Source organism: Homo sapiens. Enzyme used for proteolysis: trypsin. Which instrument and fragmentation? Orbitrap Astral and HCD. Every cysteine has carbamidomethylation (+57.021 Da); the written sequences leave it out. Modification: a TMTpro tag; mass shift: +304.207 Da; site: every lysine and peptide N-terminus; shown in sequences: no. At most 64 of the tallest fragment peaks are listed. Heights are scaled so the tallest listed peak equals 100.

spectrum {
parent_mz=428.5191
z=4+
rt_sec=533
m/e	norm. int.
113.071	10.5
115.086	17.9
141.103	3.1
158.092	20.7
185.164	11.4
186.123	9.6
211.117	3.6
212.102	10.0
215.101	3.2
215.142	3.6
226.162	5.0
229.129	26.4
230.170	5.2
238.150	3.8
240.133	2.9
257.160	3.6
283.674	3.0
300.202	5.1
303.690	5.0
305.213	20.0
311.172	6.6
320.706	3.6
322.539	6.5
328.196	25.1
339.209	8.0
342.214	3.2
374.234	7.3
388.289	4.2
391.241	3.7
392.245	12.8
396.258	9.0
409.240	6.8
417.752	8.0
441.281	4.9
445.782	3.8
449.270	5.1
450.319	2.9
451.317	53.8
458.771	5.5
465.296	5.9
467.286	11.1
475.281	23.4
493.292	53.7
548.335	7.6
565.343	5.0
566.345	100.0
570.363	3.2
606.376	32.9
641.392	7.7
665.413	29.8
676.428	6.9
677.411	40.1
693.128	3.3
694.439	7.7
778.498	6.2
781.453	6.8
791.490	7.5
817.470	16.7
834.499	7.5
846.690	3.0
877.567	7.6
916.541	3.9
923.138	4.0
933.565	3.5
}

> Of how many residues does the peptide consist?
A total of 10 residues.

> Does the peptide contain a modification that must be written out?
Yes. Reportable: citrullination on R5.

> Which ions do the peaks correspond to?
| m/z | ion |
|---|---|
| 451.317 | y1 +K |
| 226.162 | y1^2+ |
| 566.345 | y2 +D |
| 283.674 | y2^2+ |
| 665.413 | y3 +V |
| 778.498 | y4 +I |
| 877.567 | y5 +V |
| 392.245 | b1 +S |
| 493.292 | b2 +T |
| 606.376 | b3 +L |
| 677.411 | b4 +A |
| 834.499 | b5 +R[Deamidated] |
| 417.752 | b5^2+ |
| 933.565 | b6 +V |
| 467.286 | b6^2+ |
| 548.335 | y2-H2O |
| 475.281 | b2-H2O |
| 817.470 | b5-NH3 |
| 409.240 | b5-NH3^2+ |
| 916.541 | b6-NH3 |
| 458.771 | b6-NH3^2+ |
| 465.296 | a2 |
| 215.101 | internal VD |
| 229.129 | internal AR[Deamidated] |
| 257.160 | internal R[Deamidated]V |
| 328.196 | internal AR[Deamidated]V |
| 342.214 | internal LAR[Deamidated] |
| 441.281 | internal LAR[Deamidated]V |
| 305.213 | cleaved tag |

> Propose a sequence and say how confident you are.
STLAR[Deamidated]VIVDK [90%]